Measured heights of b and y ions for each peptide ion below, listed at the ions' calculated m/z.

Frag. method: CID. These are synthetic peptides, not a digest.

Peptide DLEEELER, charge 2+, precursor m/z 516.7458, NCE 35
175.119  0.07 [y1], 229.118  0.34 [b2], 304.162  0.19 [y2], 358.161  0.20 [b3], 402.690  0.14 [y6²⁺], 417.246  0.19 [y3], 459.232  0.04 [y7²⁺], 487.203  0.13 [b4]
546.288  0.22 [y4], 616.246  0.11 [b5], 675.331  0.65 [y5], 729.330  0.11 [b6], 804.373  1.00 [y6], 858.373  0.09 [b7]

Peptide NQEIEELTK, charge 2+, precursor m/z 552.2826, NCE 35
243.109  0.30 [b2], 248.160  0.06 [y2], 310.169  0.01 [y5²⁺], 361.245  0.06 [y3], 372.151  0.22 [b3], 485.235  0.11 [b4], 490.287  0.12 [y4], 495.261  0.09 [y8²⁺]
614.278  0.05 [b5], 619.330  0.37 [y5], 732.414  0.50 [y6], 743.321  0.02 [b6], 856.405  0.04 [b7], 861.456  1.00 [y7], 957.452  0.04 [b8]

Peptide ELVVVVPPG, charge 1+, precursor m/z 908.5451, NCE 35
270.145  0.08 [y3], 342.202  0.03 [b3], 369.213  0.02 [y4], 441.271  0.08 [b4], 540.339  0.37 [b5], 639.408  1.00 [b6], 736.460  0.03 [b7], 779.503  0.01 [y8]
833.513  0.01 [b8]